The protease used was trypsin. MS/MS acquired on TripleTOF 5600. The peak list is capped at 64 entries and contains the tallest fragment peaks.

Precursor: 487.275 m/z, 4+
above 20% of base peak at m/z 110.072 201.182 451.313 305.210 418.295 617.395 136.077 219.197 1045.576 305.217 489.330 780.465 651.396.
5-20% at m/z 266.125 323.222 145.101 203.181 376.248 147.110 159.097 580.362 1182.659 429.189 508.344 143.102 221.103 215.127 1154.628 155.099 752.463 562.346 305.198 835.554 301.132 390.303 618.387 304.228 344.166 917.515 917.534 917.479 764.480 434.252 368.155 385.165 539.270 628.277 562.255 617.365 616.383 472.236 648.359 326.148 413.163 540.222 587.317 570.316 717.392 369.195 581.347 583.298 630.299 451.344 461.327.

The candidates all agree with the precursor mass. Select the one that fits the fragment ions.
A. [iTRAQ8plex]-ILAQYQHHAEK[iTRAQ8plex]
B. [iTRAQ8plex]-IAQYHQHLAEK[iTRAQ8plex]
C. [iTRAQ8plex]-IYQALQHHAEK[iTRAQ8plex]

Choose B, [iTRAQ8plex]-IAQYHQHLAEK[iTRAQ8plex]. Matched b and y ion counts: 5 for A, 11 for B and 6 for C.

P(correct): 0.99
Ion assignments:
  110.072 Imm-H
  451.313 y1
  305.210 whole tag
  418.295 b1
  617.395 b3
  136.077 Imm-Y
  1045.576 b6
  489.330 b2
  780.465 b4
  651.396 y3
  266.125 int(HQ)
  580.362 y2
  429.189 int(QYH)
  752.463 a4
  562.346 y2-H2O
  301.132 int(YH)
  390.303 a1
  917.515 b5
  764.480 y4
  648.359 b8 2+
  583.298 b7-NH3 2+